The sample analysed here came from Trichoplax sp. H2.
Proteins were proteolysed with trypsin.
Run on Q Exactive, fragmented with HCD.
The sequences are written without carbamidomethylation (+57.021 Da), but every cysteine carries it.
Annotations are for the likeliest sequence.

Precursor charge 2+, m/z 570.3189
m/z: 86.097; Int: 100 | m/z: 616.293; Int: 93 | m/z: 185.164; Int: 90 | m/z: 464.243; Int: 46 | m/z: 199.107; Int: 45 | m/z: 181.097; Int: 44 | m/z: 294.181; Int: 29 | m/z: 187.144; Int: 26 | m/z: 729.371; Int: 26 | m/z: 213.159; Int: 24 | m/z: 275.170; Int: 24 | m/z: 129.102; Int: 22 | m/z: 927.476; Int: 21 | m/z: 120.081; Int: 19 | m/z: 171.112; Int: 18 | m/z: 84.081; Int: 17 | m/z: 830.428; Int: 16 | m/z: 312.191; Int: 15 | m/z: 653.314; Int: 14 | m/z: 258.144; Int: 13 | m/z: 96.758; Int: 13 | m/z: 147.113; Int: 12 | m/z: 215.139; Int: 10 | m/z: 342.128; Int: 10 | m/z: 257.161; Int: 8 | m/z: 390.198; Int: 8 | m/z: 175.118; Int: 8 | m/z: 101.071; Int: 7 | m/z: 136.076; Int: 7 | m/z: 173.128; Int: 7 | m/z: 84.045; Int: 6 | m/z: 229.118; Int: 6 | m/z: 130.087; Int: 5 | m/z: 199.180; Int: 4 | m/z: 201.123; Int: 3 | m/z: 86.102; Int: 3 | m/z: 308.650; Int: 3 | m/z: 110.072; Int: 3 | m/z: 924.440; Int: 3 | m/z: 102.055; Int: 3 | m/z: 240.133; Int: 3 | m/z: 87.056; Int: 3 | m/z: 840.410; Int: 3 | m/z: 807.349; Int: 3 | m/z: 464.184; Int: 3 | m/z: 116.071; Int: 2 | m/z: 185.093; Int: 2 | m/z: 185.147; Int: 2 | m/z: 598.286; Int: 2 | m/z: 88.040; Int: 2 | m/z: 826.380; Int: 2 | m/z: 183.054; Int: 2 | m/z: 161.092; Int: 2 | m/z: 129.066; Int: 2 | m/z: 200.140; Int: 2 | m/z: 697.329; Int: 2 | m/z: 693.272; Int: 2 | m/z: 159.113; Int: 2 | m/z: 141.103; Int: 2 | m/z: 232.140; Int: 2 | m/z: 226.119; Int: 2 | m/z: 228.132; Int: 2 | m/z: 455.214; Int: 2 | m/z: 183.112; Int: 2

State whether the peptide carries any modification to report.
No.

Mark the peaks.
ion	m/z
y1	147.113
y2	275.170
y3	390.198
y5	616.293
y5²⁺	308.650
y6	729.371
y7	830.428
y8	927.476
y8²⁺	464.243
b2	213.159
y1-H2O	129.102
y1-NH3	130.087
y2-H2O	257.161
y2-NH3	258.144
y5-H2O	598.286
a2	185.164
internal PT-CO	171.112
internal PT-H2O	181.097
internal TI-CO	187.144
internal PT	199.107
internal TI	215.139
internal LPT-H2O	294.181
internal LPT	312.191
internal PED	342.128
internal IPED	455.214
internal PTIPED	653.314
Imm-E-H2O	84.045
Imm-K-NH3	84.081
Imm-L/I	86.097
Imm-D	88.040
Imm-Q	101.071
Imm-E	102.055

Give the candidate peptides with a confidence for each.
1. VLPTIPEDQK	99%

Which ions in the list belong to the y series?
y1, y2, y3, y5, y6, y7 and y8.

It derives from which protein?
Beta'-coat protein (TRIADDRAFT_26362, B3RZB7, Trichoplax adhaerens), residues 608 to 617.

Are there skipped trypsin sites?
Count: 0.